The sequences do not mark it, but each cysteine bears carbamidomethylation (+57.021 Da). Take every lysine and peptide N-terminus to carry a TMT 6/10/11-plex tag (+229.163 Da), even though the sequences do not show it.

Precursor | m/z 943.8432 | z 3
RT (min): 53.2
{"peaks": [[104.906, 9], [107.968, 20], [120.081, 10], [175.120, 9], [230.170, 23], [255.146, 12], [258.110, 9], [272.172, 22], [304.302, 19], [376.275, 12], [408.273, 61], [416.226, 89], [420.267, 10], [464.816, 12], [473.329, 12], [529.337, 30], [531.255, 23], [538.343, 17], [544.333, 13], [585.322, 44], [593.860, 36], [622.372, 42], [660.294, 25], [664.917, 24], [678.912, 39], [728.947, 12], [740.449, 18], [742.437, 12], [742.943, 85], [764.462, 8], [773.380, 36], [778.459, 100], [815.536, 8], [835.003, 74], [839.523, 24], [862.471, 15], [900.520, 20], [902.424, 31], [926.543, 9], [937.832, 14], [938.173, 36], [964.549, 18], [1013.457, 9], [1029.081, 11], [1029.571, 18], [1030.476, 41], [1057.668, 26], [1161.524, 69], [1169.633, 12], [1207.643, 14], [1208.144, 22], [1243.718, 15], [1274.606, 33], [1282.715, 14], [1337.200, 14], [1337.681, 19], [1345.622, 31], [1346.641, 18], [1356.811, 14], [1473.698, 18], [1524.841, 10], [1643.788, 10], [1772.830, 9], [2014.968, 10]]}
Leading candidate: LKDLEEGIQALMQELEDGSPR - near certain
Chemical formula: C116[13C]8H207N29[15N]2O41S; Calculated monoisotopic mass: 2828.4996 Da; Precursor error: +2.9 ppm; Matched intensity: 75%; Bonds covered: 17 of 20; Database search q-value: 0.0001; Species: Rattus norvegicus; Observed mass: 2828.508 Da
Fragment ions: 175.120 is y1, 230.170 is whole tag, 255.146 is y2-NH3, 258.110 is int(QE), 272.172 is y2, 408.273 is b3^2, 416.226 is y4, 464.816 is b4^2, 529.337 is b5^2, 531.255 is y5, 593.860 is b6^2, 622.372 is b7^2, 660.294 is y6, 678.912 is b8^2, 742.943 is b9^2, 773.380 is y7, 778.459 is b10^2, 815.536 is b3, 835.003 is b11^2, 900.520 is b12^2, 902.424 is y8, 937.832 is precursor-H2O^3, 938.173 is precursor-NH3^3, 964.549 is b13^2, 1013.457 is y9-NH3, 1029.081 is b14^2, 1030.476 is y9, 1057.668 is b5, 1161.524 is y10, 1207.643 is b17^2, 1208.144 is b17^2 13C, 1243.718 is b7, 1274.606 is y11, 1345.622 is y12, 1356.811 is b8, 1473.698 is y13, 1643.788 is y15, 1772.830 is y16, 2014.968 is y18

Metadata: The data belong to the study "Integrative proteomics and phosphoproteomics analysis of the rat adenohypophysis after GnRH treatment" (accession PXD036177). Species of origin: Rattus norvegicus. Experimental condition: material: adenohypophysis; multiplexed conditions: negative control and GnRH (gonadorelin) treated. The peptides come from proteins digested with trypsin. Instrument = Q Exactive HF; fragmentation = HCD.